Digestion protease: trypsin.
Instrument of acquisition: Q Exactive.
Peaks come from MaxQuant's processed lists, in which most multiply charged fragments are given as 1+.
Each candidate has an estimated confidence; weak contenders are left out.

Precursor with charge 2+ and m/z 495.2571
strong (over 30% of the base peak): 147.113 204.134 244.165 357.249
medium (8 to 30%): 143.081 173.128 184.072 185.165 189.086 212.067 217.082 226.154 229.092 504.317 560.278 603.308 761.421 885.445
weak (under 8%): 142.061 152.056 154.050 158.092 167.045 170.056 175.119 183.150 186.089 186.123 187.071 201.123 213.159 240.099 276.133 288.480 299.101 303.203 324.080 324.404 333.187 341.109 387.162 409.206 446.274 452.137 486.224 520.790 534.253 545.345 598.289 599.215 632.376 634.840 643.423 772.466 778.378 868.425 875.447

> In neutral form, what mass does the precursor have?
988.500 Da, obtained as 2 × (m/z − 1.00728).

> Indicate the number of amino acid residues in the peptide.
Residues: 8.

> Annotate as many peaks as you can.
147.113 (y1); 244.165 (y2); 357.249 (y3); 504.317 (y4); 632.376 (y5); 761.421 (y6); 229.092 (b2); 226.154 (y2-H2O); 212.067 (b2-NH3); 341.109 (b3-NH3); 276.133 (int(QF))

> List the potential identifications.
1. NNEQFLPK [secure]

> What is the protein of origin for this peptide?
F-box associated domain-containing protein (CELE_T05F1.2, Q9XUR4), residues 121 to 128.

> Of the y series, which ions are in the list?
y1, y2, y3, y4, y5 and y6.

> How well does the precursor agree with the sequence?
We calculate m/z 495.2562, so the error is +1.9 ppm.

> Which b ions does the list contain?
b2.